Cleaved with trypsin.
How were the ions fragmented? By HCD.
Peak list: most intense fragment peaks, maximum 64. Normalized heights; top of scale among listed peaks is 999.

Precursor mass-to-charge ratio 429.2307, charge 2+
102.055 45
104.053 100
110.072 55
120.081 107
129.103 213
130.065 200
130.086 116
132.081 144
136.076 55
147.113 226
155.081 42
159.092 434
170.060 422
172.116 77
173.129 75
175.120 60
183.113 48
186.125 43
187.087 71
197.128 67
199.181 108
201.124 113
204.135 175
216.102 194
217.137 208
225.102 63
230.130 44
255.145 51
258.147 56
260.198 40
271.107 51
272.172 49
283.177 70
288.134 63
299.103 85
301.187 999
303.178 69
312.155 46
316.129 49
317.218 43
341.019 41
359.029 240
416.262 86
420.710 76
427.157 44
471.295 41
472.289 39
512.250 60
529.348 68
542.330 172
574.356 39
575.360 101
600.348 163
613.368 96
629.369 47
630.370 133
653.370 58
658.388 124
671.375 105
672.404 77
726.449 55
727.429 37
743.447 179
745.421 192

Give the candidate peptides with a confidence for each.
1. WEAGIPGK [confident]

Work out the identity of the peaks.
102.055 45 immonium E
104.053 100 unknown
110.072 55 unknown
120.081 107 unknown
129.103 213 y1-H2O
130.065 200 unknown
130.086 116 y1-NH3
132.081 144 unknown
136.076 55 unknown
147.113 226 y1
155.081 42 unknown
159.092 434 immonium W
170.060 422 unknown
172.116 77 unknown
173.129 75 unknown
175.120 60 unknown
183.113 48 unknown
186.125 43 y2-H2O
187.087 71 unknown
197.128 67 unknown
199.181 108 unknown
201.124 113 unknown
204.135 175 y2
216.102 194 unknown
217.137 208 unknown
225.102 63 unknown
230.130 44 unknown
255.145 51 unknown
258.147 56 unknown
260.198 40 unknown
271.107 51 unknown
272.172 49 unknown
283.177 70 y3-H2O
288.134 63 a2
299.103 85 unknown
301.187 999 y3
303.178 69 unknown
312.155 46 unknown
316.129 49 b2
317.218 43 unknown
341.019 41 unknown
359.029 240 unknown
416.262 86 unknown
420.710 76 unknown
427.157 44 unknown
471.295 41 y5
472.289 39 unknown
512.250 60 unknown
529.348 68 unknown
542.330 172 y6
574.356 39 unknown
575.360 101 unknown
600.348 163 unknown
613.368 96 unknown
629.369 47 unknown
630.370 133 unknown
653.370 58 unknown
658.388 124 unknown
671.375 105 y7
672.404 77 unknown
726.449 55 unknown
727.429 37 unknown
743.447 179 unknown
745.421 192 unknown

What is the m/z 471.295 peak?
The ion at m/z 471.295 is y5, corresponding to the last 5 residues (GIPGK), charge 1+.

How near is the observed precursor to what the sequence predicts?
Referenced to the computed m/z of 429.2294, the error is +3.0 ppm.

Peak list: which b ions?
b2.

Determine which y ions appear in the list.
y1, y2, y3, y5, y6 and y7.